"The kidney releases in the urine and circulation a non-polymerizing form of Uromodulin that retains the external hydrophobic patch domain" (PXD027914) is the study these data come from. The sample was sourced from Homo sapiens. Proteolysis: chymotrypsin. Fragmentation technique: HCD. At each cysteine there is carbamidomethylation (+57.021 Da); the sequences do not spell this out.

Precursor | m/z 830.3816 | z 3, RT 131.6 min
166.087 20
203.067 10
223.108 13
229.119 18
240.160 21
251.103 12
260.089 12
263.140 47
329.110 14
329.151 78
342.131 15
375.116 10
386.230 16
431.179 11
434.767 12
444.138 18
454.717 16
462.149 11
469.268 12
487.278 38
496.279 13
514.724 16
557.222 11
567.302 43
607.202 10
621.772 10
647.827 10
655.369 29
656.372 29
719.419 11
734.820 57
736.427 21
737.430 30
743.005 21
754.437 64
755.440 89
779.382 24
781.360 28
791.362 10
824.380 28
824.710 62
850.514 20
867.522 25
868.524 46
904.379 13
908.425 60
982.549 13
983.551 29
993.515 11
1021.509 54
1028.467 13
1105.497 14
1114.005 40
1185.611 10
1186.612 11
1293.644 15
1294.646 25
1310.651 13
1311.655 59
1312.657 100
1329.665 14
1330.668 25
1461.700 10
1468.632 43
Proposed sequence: NRAPQPDELPEVDNLTLDGNPF, carrying a calcium ion in place of two protons (+37.947 Da) at an undetermined site (tentative, 40%)
Neutral mass: 2488.123 Da
Fragment ions: 166.09 y1 | 263.14 y2 | 342.13 internal PDE | 454.72 b8(2+) | 567.30 b5 | 779.38 b7 | 824.38 prec-18(3+) | 824.71 prec-17(3+) | 908.43 b8 | 993.52 a9 | 1021.51 b9 | 1028.47 b18(2+) | 1105.50 b20-17(2+) | 1114.01 b20(2+) | 1461.70 b13 | 1468.63 y13